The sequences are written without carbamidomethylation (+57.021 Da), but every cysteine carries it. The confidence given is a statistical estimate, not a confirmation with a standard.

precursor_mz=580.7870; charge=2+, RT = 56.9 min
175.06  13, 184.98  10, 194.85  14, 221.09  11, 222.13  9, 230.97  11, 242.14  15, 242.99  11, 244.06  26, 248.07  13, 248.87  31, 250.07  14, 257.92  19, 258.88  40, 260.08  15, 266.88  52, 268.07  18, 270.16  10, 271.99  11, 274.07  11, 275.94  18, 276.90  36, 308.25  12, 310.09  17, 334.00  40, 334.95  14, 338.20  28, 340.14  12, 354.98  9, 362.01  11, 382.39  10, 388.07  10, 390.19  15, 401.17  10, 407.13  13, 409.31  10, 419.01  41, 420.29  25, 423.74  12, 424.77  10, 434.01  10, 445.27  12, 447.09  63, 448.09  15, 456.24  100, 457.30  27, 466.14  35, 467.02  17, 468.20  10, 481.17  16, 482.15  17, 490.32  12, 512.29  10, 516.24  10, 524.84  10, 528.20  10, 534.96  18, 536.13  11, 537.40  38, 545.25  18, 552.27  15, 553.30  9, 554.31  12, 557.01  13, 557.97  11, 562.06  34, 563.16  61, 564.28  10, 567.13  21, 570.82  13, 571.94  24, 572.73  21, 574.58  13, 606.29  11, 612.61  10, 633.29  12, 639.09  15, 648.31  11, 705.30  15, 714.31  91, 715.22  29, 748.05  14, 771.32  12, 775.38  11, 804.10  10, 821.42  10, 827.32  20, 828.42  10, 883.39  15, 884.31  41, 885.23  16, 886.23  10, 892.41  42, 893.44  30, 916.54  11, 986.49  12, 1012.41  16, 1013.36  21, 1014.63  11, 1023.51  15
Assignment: M(ox)EGIEEPLAR (99%)
Chemical formula: C48H81N13O18S
Precursor error: +4.4 ppm
Share of listed intensity explained: 32%
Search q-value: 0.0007
Observed mass: 1159.559 Da
Explained peaks: 175.06 is y1, 248.87 is a2, 258.88 is b2-H2O, 276.90 is b2, 334.00 is b3, 447.09 is b4, 448.09 is b4 M+1, 456.24 is y4, 457.30 is y4 M+1, 571.94 is prec-H2O(2+), 714.31 is y6, 715.22 is y6 M+1, 827.32 is y7, 828.42 is y7 M+1, 884.31 is y8, 885.23 is y8 M+1, 1013.36 is y9

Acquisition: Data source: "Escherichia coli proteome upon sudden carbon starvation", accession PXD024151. The sample was taken from Escherichia coli. Recorded for this sample: material: cells. Peptides were generated by digestion with trypsin. Precursors were fragmented using CID; instrument: LTQ Orbitrap Elite. Low-resolution MS/MS; allow 0.5 m/z on fragment masses.